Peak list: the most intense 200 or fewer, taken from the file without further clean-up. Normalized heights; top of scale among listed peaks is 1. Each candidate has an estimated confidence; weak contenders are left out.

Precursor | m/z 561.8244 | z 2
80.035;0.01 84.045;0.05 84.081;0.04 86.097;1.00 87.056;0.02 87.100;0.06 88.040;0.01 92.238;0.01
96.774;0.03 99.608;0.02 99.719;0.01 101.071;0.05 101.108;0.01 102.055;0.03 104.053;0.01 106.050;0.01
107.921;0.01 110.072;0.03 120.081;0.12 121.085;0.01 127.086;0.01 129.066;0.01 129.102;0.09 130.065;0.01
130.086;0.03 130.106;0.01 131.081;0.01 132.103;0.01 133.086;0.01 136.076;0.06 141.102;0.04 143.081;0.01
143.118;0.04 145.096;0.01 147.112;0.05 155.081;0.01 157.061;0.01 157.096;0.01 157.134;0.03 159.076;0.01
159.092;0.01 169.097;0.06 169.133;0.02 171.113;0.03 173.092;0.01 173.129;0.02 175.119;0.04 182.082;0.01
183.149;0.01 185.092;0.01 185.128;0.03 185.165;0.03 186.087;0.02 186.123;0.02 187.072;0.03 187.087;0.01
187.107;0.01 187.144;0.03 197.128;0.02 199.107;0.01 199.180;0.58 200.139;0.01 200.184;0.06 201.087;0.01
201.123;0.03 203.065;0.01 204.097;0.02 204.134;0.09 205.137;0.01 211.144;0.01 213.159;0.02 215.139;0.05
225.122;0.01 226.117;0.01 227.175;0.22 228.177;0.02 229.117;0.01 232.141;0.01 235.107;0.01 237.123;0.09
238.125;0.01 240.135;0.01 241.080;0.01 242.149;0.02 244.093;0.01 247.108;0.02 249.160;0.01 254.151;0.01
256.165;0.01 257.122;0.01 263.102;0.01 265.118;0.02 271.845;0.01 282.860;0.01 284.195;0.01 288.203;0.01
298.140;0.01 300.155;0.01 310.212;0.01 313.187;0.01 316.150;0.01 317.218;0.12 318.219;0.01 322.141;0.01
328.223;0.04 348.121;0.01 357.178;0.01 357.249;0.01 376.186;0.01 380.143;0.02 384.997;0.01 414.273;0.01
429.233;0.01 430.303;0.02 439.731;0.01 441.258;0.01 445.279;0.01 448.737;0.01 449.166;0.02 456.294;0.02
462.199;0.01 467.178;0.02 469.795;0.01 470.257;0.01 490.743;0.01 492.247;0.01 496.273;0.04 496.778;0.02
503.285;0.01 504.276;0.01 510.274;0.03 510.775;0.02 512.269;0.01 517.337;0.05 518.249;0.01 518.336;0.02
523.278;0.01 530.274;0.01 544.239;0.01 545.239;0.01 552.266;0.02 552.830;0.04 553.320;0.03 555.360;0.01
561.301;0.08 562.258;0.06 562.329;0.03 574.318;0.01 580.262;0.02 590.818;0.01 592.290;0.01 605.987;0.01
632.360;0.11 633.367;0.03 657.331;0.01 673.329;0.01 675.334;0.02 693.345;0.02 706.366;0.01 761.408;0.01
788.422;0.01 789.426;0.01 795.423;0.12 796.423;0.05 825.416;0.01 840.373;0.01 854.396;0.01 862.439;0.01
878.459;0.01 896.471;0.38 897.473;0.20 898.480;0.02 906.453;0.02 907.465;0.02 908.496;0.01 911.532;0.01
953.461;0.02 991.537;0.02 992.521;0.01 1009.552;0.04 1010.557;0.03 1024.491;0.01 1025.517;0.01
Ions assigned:
86.097: L/I immonium
199.180: a2
896.471: y8
227.175: b2
897.473: y8 isotope
317.218: y3
795.423: y7
632.360: y6
204.134: y2
129.102: y1-18
237.123: int(TY-28)
200.184: a2 isotope
87.100: L/I immonium isotope
136.076: Y immonium
517.337: y5
147.112: y1
796.423: y7 isotope
215.139: int(LT)
84.081: K-17 immonium
1009.552: y9
143.118: int(LG-28)
328.223: b3
496.273: y9-18^2+
187.144: int(LT-28)
633.367: y6 isotope
201.123: int(SI)
1010.557: y9 isotope
171.113: int(LG)
130.086: y1-17
173.129: int(SI-28)
675.334: b6-18
467.178: int(TYDS)
496.778: y9-18^2+ isotope
991.537: y9-18
197.128: int(LT-18)
693.345: b6
265.118: int(TY)
228.177: b2 isotope
518.336: y5 isotope
898.480: y8 2nd isotope
380.143: int(TYD)
186.123: y2-18
247.108: int(TY-18)
430.303: y4
298.140: int(DSI-18)
187.107: y2-17
318.219: y3 isotope
101.108: K immonium
284.195: int(ILG)
439.731: y8-18^2+
88.040: D immonium
203.065: int(DS)
788.422: b7-18
310.212: b3-18
878.459: y8-18
789.426: b7-18 isotope
992.521: y9-17
429.233: int(DSIL)
448.737: y8^2+
316.150: int(DSI)
205.137: y2 isotope
238.125: int(TY-28) isotope
130.106: y1-18 isotope
Candidate peptides:
  LLTYDSILGK | 0.99
Formula: C52H87N11O16
Calculated mass: 1121.6332 Da
Matched intensity: 72%
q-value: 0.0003
Termini: one end was not made by the enzyme
Stretches of unproven order: none

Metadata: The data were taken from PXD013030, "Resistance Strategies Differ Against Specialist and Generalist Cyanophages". Conditions of this sample: organism: Synechococcus; treatment: cyanophage infection. The peptides come from proteins digested with trypsin. Fragmentation by HCD; spectra measured on Q Exactive.